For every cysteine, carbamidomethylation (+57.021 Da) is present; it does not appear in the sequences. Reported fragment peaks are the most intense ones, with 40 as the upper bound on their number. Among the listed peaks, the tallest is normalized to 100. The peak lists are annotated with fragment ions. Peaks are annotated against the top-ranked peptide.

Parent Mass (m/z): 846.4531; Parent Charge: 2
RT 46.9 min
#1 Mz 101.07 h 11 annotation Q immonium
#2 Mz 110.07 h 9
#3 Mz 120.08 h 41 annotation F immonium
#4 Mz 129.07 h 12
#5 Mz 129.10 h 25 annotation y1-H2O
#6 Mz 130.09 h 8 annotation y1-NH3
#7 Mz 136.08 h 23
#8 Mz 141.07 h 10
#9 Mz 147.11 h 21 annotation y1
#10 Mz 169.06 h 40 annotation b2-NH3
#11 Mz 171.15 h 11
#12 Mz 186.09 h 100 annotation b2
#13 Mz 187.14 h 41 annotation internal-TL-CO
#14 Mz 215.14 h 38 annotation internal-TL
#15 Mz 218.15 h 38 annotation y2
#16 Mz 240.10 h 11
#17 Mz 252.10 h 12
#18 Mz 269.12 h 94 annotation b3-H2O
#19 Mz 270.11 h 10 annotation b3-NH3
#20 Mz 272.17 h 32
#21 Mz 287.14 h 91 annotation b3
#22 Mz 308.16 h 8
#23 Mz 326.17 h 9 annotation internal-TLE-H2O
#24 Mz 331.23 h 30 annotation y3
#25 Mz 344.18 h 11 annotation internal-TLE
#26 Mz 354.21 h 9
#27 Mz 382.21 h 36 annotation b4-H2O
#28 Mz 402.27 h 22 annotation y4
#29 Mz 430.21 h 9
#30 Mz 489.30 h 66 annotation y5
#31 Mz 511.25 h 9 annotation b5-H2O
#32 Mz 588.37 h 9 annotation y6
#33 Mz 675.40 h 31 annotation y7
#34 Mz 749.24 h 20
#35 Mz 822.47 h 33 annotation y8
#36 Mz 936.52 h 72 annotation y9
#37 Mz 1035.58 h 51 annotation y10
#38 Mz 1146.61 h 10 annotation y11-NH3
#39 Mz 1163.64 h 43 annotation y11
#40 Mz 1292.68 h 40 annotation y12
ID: GQTLEQVNFSVSALAK - 0.99
PTMs: none | Monoisotopic mass: 1690.8890 Da | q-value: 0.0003 | Observed mass: 1690.892 Da | Order not shown by the fragments: G1-Q2

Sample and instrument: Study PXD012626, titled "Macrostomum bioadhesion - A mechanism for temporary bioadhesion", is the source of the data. The sample material stems from Macrostomum lignano. The sample was digested using trypsin. Acquisition: HCD on Q Exactive.